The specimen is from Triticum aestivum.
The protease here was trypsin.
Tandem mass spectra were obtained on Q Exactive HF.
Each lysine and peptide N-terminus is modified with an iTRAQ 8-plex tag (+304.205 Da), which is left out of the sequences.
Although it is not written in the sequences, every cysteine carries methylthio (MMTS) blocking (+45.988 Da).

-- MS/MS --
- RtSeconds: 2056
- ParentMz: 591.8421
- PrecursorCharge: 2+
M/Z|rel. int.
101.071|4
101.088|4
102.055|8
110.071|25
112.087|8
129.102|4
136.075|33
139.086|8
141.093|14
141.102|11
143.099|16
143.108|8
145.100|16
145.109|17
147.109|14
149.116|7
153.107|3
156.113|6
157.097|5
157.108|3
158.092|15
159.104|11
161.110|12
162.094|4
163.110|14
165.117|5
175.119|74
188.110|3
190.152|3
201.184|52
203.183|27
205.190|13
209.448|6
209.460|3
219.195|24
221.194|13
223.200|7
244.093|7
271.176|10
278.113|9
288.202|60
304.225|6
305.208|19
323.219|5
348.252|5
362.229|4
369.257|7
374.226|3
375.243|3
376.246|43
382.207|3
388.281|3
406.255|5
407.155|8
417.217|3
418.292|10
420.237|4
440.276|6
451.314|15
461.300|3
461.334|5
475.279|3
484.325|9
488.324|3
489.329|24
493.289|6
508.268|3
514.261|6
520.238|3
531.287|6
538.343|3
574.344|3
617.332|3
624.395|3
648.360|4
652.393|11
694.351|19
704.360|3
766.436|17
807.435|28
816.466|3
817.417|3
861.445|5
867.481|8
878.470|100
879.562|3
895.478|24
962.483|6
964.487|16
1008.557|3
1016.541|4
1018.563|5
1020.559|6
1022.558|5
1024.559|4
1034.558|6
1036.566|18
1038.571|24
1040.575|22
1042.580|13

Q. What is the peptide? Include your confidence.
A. ALYNEIR - 98%

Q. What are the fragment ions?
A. 175.119 (y1), 288.202 (y2), 376.246 (b1), 136.075 (immonium Y), 807.435 (y6), 895.478 (b5), 489.329 (b2), 305.208 (cleaved tag), 694.351 (y5), 766.436 (b4), 158.092 (y1-NH3), 652.393 (b3), 271.176 (y2-NH3), 278.113 (int YN), 867.481 (a5), 407.155 (int YNE), 112.087 (immonium R-NH3), 102.055 (immonium E), 244.093 (int NE), 514.261 (y4-NH3), 531.287 (y4), 348.252 (a1), 461.334 (a2), 624.395 (a3), 157.108 (y1-H2O), 1008.557 (b6), 520.238 (int LYNE)